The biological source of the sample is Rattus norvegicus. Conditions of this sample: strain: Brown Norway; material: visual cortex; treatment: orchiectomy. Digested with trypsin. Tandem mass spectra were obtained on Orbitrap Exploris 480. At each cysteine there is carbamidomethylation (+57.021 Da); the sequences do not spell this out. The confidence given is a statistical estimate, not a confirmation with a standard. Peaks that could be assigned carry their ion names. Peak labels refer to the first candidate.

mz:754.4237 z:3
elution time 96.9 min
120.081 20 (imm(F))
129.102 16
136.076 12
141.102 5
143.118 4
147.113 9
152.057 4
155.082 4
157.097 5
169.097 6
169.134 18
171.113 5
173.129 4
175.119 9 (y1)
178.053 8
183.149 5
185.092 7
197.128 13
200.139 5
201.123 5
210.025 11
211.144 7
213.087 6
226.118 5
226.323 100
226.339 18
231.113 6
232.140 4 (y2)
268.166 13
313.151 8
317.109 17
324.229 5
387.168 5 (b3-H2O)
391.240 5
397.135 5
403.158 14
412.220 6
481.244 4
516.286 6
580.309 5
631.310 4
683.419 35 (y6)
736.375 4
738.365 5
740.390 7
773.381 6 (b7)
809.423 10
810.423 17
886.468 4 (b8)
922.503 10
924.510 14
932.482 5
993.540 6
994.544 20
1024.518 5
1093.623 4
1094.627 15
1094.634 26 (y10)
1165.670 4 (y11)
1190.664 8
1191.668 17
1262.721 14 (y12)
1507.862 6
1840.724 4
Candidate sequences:
  EFQASPLLLPAPSQVPQLLGR | 0.90
Modifications: none
Calculated monoisotopic mass: 2260.2580 Da
Precursor mass error: -3.8 ppm
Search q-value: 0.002
Precursor neutral mass: 2260.249 Da
Stretches of unproven order: E1-L7, P12-V15, P16-L19
Looks chimeric with: SNDPVALAFAEMLK [z=2] - y1 = 147.11 | b3 = 317.11 | y3 = 391.24 | y7 = 809.42 | y8 = 922.50 | y9 = 993.54